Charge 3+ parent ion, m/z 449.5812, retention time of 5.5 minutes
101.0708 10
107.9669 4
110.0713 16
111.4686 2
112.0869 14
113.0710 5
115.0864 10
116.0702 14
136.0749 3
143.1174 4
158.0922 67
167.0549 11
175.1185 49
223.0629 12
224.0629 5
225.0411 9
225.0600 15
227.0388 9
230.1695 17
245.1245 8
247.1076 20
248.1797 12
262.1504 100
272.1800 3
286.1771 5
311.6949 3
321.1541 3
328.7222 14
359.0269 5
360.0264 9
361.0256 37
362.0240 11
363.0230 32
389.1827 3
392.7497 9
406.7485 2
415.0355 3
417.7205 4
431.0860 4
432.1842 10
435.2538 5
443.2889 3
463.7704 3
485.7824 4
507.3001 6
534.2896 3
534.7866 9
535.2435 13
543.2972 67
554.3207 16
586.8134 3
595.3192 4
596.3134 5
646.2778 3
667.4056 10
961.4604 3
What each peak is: y1 +R = 175.1185, y2 +S = 262.1504, y5 +GTD = 535.2435, y9 = 961.4604, b2 +(tmt)-RG = 443.2889, b3²⁺ +Q = 286.1771, b5²⁺ +IQ = 406.7485, b6²⁺ +G = 435.2538, b7²⁺ +T = 485.7824, b8²⁺ +D = 543.2972, b9²⁺ +S = 586.8134, y1-NH3 = 158.0922, y2-NH3 = 245.1245, y6-NH3 = 646.2778, b3-NH3 = 554.3207, b4-NH3 = 667.4056, b8-H2O²⁺ = 534.2896, b8-NH3²⁺ = 534.7866, imm. Q = 101.0708, imm. R-NH3 = 112.0869, cleaved tag = 230.1695
Likeliest peptide: (tmt)-RGQIQGTDSR
Confidence in the match: 99%
Calculated monoisotopic mass: 1345.7265 Da
Matched intensity: 56%
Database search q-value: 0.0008
Source protein: Elongation factor G (fusA, A0A3T1CK08)
Residues: 633-642
Neutral mass: 1345.722 Da

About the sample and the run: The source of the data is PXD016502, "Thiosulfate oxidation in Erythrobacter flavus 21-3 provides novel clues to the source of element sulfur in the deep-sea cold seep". Species: Qipengyuania flava. Sample conditions: strain: 21-3; genome: CP032228; material: cells; genotype: wild type; medium: 2216E marine broth in artificial seawater. Digest: trypsin. Run on Q Exactive Plus, fragmented with HCD.